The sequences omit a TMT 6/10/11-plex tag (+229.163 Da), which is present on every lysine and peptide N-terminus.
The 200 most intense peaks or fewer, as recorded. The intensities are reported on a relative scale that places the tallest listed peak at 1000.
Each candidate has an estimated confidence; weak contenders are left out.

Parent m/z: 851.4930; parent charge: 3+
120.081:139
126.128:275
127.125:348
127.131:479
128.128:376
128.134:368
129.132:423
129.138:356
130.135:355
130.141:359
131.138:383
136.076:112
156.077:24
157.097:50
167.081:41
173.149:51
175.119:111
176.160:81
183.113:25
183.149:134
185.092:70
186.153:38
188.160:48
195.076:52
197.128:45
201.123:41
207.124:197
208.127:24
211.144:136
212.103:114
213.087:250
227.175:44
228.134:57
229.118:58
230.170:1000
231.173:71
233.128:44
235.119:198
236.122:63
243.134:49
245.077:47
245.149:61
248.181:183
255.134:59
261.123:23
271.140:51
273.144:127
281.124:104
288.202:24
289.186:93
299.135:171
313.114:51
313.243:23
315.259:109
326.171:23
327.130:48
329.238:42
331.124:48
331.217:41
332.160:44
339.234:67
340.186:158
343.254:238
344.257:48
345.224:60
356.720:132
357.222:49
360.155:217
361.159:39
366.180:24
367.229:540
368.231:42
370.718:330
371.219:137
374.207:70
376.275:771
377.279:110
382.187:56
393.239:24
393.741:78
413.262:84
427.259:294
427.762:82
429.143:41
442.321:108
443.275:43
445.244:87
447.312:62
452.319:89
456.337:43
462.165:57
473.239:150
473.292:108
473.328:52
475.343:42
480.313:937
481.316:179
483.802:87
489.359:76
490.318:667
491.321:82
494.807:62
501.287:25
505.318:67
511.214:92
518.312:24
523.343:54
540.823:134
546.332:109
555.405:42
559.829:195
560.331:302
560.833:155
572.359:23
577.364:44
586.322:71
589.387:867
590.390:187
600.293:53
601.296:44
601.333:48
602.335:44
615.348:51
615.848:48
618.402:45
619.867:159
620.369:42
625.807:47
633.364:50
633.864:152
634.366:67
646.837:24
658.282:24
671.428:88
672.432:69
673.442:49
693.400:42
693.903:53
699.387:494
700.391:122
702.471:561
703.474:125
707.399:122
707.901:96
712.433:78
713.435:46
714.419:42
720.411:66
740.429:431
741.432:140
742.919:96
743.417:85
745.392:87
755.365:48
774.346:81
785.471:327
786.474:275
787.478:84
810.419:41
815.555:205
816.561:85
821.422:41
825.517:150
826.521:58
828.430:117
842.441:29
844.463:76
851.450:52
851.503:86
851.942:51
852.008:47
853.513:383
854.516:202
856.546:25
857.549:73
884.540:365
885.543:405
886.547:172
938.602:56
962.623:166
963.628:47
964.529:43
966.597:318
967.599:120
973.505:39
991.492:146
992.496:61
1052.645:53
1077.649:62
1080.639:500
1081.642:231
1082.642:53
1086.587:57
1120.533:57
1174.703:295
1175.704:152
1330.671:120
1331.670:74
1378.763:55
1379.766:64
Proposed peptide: HLPYLLNPSNPDFLIVNK
Match probability: 0.99
Mods: only the fixed ones; Chemical formula: C115[13C]8H192N26[15N]2O30; Calculated mass: 2551.4568 Da; Mass error: +0.1 ppm; Protein: Zizimin, isoform K (Ziz, M9PCG3); Order not shown by the fragments: P8-N10
Assignments:
376.28,y1
490.32,y2
589.39,y3
702.47,y4
815.56,y5
962.62,y6
1077.65,y7
1174.70,y8
367.23,b1
480.31,b2
577.36,b3
289.19,b3++
740.43,b4
370.72,b4++
853.51,b5
427.26,b5++
966.60,b6
483.80,b6++
1080.64,b7
540.82,b7++
1378.76,b10
473.29,y2-NH3
572.36,y3-NH3
339.23,a1
452.32,a2
712.43,a4
825.52,a5
938.60,a6
1052.65,a7
157.10,internal PS-CO
167.08,internal PS-H2O
183.15,internal LP-CO
185.09,internal PS
211.14,internal LP
212.10,internal NP
213.09,internal PD
227.18,internal LL
228.13,internal LN
233.13,internal PY-CO
261.12,internal PY
281.12,internal NPS-H2O
299.14,internal NPS
327.13,internal NPD
360.16,internal PDF
374.21,internal LPY
473.24,internal PDFL
511.21,internal PSNPD
586.32,internal PDFLI
601.33,internal PYLLN
658.28,internal PSNPDF
120.08,Imm-F
136.08,Imm-Y
230.17,intact tag
126.13,tag reporter
127.13,tag reporter
127.13,tag reporter
128.13,tag reporter
128.13,tag reporter
129.13,tag reporter
129.14,tag reporter
130.14,tag reporter
130.14,tag reporter
131.14,tag reporter
231.17,intact tag isotope
361.16,internal PDF isotope
368.23,b1 isotope
371.22,b4++ isotope
377.28,y1 isotope
427.76,b5++ isotope
481.32,b2 isotope
491.32,y2 isotope
590.39,y3 isotope
703.47,y4 isotope
713.44,a4 isotope
741.43,b4 isotope
816.56,y5 isotope
826.52,a5 isotope
854.52,b5 isotope
963.63,y6 isotope
967.60,b6 isotope
1081.64,b7 isotope
1082.64,b7 2nd isotope
1175.70,y8 isotope
1379.77,b10 isotope

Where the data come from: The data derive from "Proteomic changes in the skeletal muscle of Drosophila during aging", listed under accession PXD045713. The analysed material came from Drosophila melanogaster. The peptides result from digestion with trypsin. The spectra come from Orbitrap Fusion, and fragmentation was by HCD.